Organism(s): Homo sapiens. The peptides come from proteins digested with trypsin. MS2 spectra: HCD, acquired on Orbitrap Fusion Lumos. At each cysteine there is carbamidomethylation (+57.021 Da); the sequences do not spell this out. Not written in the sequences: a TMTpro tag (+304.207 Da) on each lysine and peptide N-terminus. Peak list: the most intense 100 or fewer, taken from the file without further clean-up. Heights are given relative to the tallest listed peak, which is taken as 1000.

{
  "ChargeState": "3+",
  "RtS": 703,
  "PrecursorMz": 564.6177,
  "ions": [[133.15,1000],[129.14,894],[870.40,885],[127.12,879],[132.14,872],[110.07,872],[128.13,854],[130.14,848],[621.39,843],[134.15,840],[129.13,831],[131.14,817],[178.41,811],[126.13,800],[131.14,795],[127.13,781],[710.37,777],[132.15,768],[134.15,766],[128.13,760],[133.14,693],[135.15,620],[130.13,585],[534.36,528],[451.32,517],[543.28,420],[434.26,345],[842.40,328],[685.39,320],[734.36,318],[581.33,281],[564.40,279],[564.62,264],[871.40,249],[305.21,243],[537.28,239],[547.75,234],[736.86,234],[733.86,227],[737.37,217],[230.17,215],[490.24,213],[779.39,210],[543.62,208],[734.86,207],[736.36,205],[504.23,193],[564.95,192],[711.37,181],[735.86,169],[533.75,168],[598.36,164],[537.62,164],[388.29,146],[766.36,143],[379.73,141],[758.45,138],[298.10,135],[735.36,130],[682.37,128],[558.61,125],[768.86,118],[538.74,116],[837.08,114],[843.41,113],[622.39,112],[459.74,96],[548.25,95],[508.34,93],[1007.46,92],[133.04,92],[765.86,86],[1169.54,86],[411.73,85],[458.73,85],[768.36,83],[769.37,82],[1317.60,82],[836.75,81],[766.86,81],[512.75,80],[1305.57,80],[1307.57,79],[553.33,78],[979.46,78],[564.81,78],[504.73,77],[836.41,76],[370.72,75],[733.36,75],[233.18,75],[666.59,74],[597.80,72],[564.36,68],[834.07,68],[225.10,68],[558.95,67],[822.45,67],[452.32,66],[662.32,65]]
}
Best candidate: EFECHSM(+15.99)K
Est. probability: 99%
Chemical formula: C60[13C]14H116N14[15N]4O22S2; Theoretical neutral mass: 1690.8304 Da; Share of listed intensity explained: 79%; Backbone bonds with an ion: 7 of 7; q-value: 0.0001; Source protein: Thyroid receptor-interacting protein 11 (TRIP11, Q15643); Location: 1497-1504; Organism: Homo sapiens; Residues the ladder does not order: none
Interpreted peaks:
immonium H	110.07
reporter ion	126.13
reporter ion	127.12
reporter ion	127.13
reporter ion	128.13
reporter ion	128.13
reporter ion	129.13
reporter ion	129.14
reporter ion	130.13
reporter ion	130.14
reporter ion	131.14
reporter ion	131.14
reporter ion	132.14
reporter ion	132.15
immonium C(cam)	133.04
reporter ion	133.14
reporter ion	133.15
reporter ion	134.15
reporter ion	134.15
reporter ion	135.15
cleaved tag	305.21
y(4)-CH4SO^2+	379.73
y(4)^2+	411.73
b(1)	434.26
y(1)	451.32
y(1) 13C	452.32
b(5)^2+	504.23
b(5)^2+ 13C	504.73
y(2)-CH4SO	534.36
b(6)-H2O^2+	538.74
p-CH4SO^3+	543.28
p-CH4SO^3+ 13C	543.62
b(6)^2+	547.75
b(6)^2+ 13C	548.25
a(2)	553.33
p-H2O^3+	558.61
p-H2O^3+ 13C	558.95
p^3+	564.62
p^3+ 13C	564.95
b(2)	581.33
y(2)	598.36
y(3)-CH4SO	621.39
y(3)-CH4SO 13C	622.39
a(3)	682.37
y(3)	685.39
b(3)	710.37
b(3) 13C	711.37
y(4)-CH4SO	758.45
y(4)	822.45
a(4)	842.40
a(4) 13C	843.41
b(4)	870.40
b(4) 13C	871.40
a(5)	979.46
b(5)	1007.46